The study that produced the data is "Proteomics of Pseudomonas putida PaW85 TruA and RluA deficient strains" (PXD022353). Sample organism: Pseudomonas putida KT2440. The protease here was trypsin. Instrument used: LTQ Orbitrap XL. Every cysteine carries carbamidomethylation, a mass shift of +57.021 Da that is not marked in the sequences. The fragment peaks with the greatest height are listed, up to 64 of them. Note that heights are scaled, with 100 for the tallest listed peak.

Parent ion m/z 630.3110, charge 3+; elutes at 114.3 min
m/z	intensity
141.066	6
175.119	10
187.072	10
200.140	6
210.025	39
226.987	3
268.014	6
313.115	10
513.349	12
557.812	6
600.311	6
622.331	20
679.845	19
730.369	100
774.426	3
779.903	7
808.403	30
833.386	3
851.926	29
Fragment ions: 175.119 (y1), 187.072 (b2), 313.115 (b4-H2O), 557.812 (y10^2), 622.331 (y11^2), 679.845 (y12^2), 730.369 (y13^2), 779.903 (y14^2), 851.926 (y16^2)
Peptide candidates:
1. ADSGVTDEAMATAQLRPR: 90%
PTMs: none
Elemental formula: C76H129N25O29S
Calculated mass: 1887.9109 Da
Explained intensity: 65%
Cleavages seen: 7 of 17
Protein match: Transcriptional regulator, TetR family (PP_2144, Q88KZ5)
Organism: Pseudomonas putida